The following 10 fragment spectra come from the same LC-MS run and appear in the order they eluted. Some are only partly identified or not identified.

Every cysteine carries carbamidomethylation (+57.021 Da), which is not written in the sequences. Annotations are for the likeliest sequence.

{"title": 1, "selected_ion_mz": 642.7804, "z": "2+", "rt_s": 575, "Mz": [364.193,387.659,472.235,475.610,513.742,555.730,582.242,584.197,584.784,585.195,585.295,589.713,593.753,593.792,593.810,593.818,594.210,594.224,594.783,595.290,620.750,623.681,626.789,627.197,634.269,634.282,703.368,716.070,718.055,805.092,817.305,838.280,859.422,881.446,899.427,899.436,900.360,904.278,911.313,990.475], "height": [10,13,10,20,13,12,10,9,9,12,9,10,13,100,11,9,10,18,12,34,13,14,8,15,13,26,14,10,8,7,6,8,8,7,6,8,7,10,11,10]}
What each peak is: y9 (859.422), b5 (594.224), p-H3PO4²⁺ (593.792), p-NH3²⁺ (634.269)
Hits:
* FT[Phospho]PPAESGSPSK (50%)
* FTPPAESGS[Phospho]PSK (5%)
The site of the modification is ambiguous.

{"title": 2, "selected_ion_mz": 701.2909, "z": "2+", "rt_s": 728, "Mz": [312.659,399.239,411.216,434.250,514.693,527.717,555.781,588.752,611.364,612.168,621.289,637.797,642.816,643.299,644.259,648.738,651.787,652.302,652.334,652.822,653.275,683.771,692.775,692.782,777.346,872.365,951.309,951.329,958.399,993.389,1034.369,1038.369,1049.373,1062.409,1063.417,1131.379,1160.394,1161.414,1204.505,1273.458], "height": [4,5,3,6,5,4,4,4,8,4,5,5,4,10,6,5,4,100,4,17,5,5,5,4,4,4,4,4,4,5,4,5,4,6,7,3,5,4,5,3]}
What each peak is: y8 (993.389), y9 (1160.394), y10 (1273.458), y9-H3PO4 (1062.409), b7-H2O (951.329), b8-H3PO4 (958.399), b8-H2O (1038.369), p-H3PO4²⁺ (652.302), p-NH3²⁺ (692.775), y9-H3PO4 isotope (1063.417)
Hits:
* KLS[Phospho]SETY[Phospho]SQAK (50%)
* KLSSETY[Phospho]S[Phospho]QAK (10%)
* KLSS[Phospho]ETY[Phospho]SQAK (10%)
* KLS[Phospho]S[Phospho]ETYSQAK (5%)
The site of the modification is ambiguous.

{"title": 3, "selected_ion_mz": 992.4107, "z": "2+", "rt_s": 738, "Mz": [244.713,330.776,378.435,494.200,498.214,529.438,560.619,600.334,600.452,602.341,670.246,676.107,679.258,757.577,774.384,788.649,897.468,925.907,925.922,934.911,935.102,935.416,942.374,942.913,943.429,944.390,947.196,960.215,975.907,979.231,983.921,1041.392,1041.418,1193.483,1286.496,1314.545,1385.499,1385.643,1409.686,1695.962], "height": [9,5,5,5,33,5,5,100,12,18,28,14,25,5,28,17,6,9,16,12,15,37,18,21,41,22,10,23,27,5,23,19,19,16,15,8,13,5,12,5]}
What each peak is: y6 (600.334), y13 (1314.545), b4 (498.214), b10-H2O (1041.418), b13-H3PO4 (1286.496), p-H3PO4²⁺ (943.429)
Hits:
* THCVGDSQSSASS[Phospho]PPATSK (35%)
* THCVGDSQSS[Phospho]ASSPPATSK (10%)
* THCVGDSQS[Phospho]SASSPPATSK (5%)
* THCVGDSQSSAS[Phospho]SPPATSK (5%)
The site of the modification is ambiguous.

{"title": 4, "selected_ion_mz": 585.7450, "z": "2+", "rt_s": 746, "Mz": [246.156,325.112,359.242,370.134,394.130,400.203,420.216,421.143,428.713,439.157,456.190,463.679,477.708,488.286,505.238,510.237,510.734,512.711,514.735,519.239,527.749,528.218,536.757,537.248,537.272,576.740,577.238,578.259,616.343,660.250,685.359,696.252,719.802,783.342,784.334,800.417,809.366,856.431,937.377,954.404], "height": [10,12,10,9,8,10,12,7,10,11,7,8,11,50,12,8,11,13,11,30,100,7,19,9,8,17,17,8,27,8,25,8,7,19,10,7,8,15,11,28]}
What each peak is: y2 (246.156), y3 (359.242), y4 (488.286), y5 (616.343), y6 (783.342), y8 (954.404), y8²⁺ (477.708), y6-H3PO4 (685.359), y7-H3PO4²⁺ (400.203), y8-H3PO4 (856.431), y8-NH3 (937.377), y8-H3PO4²⁺ (428.713), y9-NH3²⁺ (512.711), b4-H2O (370.134), p-H3PO4²⁺ (536.757), p-H2O²⁺ (576.740), p-NH3²⁺ (577.238)
Hits:
* ESGNS[Phospho]QELAR (99%)
PTMs: phosphorylation on S5 | Chemical formula: C42H72N15O22P | From protein: RNA N(6)-adenosine-methyltransferase METTL16 (METTL16, Q86W50) | Order not fixed by the main ion series: E1-S2, G3-N4, A9-R10

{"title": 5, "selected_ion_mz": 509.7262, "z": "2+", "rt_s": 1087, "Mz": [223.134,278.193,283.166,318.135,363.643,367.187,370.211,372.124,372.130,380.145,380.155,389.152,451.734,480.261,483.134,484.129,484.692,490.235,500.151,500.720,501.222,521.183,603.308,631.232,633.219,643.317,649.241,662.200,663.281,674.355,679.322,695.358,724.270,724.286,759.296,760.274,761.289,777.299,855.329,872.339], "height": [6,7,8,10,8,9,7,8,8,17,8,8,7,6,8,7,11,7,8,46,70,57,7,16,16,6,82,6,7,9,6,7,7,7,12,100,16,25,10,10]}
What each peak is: y3 (521.183), y4 (649.241), y5 (777.299), y5²⁺ (389.152), b3 (370.211), b6 (872.339), y4-H2O (631.232), y5-NH3 (760.274), b4-H2O (480.261), b5-NH3 (724.270), p-H2O²⁺ (500.720), internal QQY[Phospho] (500.151)
Hits:
* QIQQY[Phospho]MK (98%)
PTMs: phosphorylation on Y5 | Chemical formula: C41H68N11O15PS | From protein: Heat shock 70 kDa protein 4 (HSPA4, P34932) | Order not fixed by the main ion series: Q1-I2, Y5-M6

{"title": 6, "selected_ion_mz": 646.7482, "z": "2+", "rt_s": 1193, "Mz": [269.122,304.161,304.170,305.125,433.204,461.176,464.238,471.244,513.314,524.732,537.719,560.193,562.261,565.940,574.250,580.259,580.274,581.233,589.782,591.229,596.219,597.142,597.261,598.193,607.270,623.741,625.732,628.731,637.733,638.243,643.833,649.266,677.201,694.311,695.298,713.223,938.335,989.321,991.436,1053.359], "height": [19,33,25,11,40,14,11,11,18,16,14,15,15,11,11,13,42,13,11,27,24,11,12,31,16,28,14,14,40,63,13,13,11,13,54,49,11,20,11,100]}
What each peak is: y2 (304.161), y3 (433.204), y4 (580.274), y5 (695.298), y6 (938.335), y7 (1053.359), y8²⁺ (591.229), b4 (598.193), b5 (713.223), b7 (989.321), y4-H2O (562.261), p-H2O²⁺ (637.733)
Hits:
* [Gln->pyro-Glu]-QKDY[Phospho]DFEER (99%)
PTMs: cyclisation to pyroglutamate on the N-terminus and phosphorylation on Y4 | Chemical formula: C53H74N13O23P | From protein: Zinc finger matrin-type protein 2 (ZMAT2, Q96NC0) | Order not fixed by the main ion series: E8-R9

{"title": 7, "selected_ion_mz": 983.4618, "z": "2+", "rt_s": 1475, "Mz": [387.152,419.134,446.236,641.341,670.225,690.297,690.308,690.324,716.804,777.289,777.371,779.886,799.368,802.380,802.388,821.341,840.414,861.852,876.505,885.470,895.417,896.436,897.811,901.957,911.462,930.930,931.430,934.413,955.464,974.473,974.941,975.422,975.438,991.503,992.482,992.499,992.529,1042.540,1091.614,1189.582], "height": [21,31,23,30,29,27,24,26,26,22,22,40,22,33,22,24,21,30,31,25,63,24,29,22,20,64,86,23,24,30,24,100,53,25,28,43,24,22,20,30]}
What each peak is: y7 (690.297), y10 (975.422), b9 (991.503), b11 (1189.582), b15²⁺ (802.388), b17²⁺ (895.417), b18²⁺ (930.930), b9-NH3 (974.473), b11-H3PO4 (1091.614), p-NH3²⁺ (974.941), internal EGEA (387.152), b18²⁺ isotope (931.430), p-NH3²⁺ isotope (975.438)
Hits:
* KPVTVS[Phospho]PTTPTSPTEGEAS (65%)
* KPVTVSPTT[Phospho]PTSPTEGEAS (15%)
* KPVTVSPT[Phospho]TPTSPTEGEAS (5%)
The site of the modification is ambiguous.
From protein: Cytoplasmic dynein 1 light intermediate chain 1 (DYNC1LI1, Q9Y6G9)

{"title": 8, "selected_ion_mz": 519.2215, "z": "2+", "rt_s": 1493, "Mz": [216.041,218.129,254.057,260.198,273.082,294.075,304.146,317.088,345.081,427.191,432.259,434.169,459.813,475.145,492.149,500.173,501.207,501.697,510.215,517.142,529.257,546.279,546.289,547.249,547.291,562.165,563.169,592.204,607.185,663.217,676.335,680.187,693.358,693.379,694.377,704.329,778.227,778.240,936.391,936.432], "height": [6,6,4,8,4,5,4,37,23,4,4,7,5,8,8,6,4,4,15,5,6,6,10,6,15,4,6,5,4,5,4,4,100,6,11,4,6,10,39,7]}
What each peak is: y2 (260.198), y5 (546.289), y6 (693.358), y7 (936.391), b2 (345.081), b3 (492.149), b5 (663.217), b6 (778.240), y5-NH3 (529.257), y6-NH3 (676.335), a2 (317.088), p-H2O²⁺ (510.215), internal FNGD (434.169), immonium Y(ph) (216.041)
Hits:
* TY[Phospho]FNGDLK (99%)
PTMs: phosphorylation on Y2 | Chemical formula: C44H65N10O17P | From protein: MAP7 domain-containing protein 3 (MAP7D3, Q8IWC1) | Order not fixed by the main ion series: N4-G5, L7-K8

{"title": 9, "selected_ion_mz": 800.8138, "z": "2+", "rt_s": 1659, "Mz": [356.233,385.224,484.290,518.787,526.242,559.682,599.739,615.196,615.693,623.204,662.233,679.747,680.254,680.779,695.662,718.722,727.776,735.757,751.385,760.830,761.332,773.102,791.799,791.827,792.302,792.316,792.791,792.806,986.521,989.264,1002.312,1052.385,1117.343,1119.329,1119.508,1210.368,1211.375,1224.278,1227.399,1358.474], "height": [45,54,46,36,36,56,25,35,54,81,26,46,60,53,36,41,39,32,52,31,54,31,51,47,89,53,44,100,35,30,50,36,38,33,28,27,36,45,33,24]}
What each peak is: y3 (385.224), y6 (1002.312), y7 (1117.343), y8²⁺ (623.204), y9 (1358.474), y9²⁺ (679.747), y8-H2O (1227.399), y10-NH3²⁺ (727.776), p-H2O²⁺ (791.799), p-NH3²⁺ (792.302), y9²⁺ isotope (680.254), p-NH3²⁺ isotope (792.806)
Hits:
* ELLQDY[Phospho]Y[Phospho]MTHK (95%)
PTMs: phosphorylation on Y6 and phosphorylation on Y7 | Chemical formula: C65H99N15O26P2S | From protein: Zinc fingers and homeoboxes protein 3 (ZHX3, Q9H4I2) | Order not fixed by the main ion series: E1-L2, Y6-M8, T9-K11

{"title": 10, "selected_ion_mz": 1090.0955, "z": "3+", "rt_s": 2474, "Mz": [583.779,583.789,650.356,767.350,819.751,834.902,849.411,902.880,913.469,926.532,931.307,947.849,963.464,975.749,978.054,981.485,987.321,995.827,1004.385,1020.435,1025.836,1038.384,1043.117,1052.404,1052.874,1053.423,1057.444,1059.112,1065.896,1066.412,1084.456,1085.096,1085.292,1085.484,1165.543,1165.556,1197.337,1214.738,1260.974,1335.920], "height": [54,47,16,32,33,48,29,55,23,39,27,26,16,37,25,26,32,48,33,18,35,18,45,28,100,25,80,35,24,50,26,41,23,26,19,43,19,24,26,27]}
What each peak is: y5 (650.356), y8 (981.485), y10 (1165.556), b16²⁺ (931.307), b17²⁺ (995.827), y8-H2O (963.464), b17-NH3²⁺ (987.321), b23-H3PO4²⁺ (1260.974), p-H3PO4³⁺ (1057.444)
Hits:
* VLS[Phospho]GNCNHQEGTS[Phospho]SDDELPSAEMIDFQK (15%)
* VLS[Phospho]GNCNHQEGTSS[Phospho]DDELPSAEMIDFQK (15%)
* VLSGNCNHQEGTS[Phospho]S[Phospho]DDELPSAEMIDFQK (10%)
* VLS[Phospho]GNCNHQEGT[Phospho]SSDDELPSAEMIDFQK (5%)
The site of the modification is ambiguous.

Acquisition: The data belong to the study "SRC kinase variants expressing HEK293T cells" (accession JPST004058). The material is from Homo sapiens. Recorded for this sample: strain: HEK293T; material: cell lysate; extract: TiO2 phosphopeptide enrichment. enzyme=trypsin.